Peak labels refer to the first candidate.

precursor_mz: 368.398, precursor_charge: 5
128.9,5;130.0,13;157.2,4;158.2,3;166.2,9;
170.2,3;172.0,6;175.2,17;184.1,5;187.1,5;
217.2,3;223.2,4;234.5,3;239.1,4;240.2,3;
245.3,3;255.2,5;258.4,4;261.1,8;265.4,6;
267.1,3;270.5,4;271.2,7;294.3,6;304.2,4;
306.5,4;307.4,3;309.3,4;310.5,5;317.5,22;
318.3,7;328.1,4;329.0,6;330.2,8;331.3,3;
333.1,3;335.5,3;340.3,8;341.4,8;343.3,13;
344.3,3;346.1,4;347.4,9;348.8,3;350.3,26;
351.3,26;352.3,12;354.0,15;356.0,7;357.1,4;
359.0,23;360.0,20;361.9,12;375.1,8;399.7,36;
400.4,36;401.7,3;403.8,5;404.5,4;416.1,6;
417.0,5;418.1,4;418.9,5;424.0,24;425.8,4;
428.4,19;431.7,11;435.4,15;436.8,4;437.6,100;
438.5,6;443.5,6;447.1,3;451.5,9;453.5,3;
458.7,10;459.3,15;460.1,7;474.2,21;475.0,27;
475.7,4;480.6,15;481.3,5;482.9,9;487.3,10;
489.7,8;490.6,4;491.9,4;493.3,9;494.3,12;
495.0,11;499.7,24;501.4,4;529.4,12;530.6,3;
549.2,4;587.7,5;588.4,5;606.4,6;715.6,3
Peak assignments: 166.2 is y3^2+ +LAK; 399.7 is y10^3+; 437.6 is y11^3+ +L; 499.7 is y13^3+ +GE; 343.3 is b2 +RW; 400.4 is b3 +G; 529.4 is b4 +E; 480.6 is y12^3+ or y8^2+
Match: RWGELVHENKEELAK
Probability correct: 90%
Share of listed intensity explained: 26% | Bonds covered: 5 of 14 | Stretches of unproven order: R1-W2, V6-E12, L13-K15

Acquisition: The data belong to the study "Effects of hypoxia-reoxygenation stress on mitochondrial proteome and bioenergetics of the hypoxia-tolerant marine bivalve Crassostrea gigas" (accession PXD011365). Sample origin: Magallana gigas. Conditions of this sample: material: gill mitochondria. Proteolysis was carried out with trypsin. These are CID spectra. The fragment scans are low resolution (about ±0.5 m/z).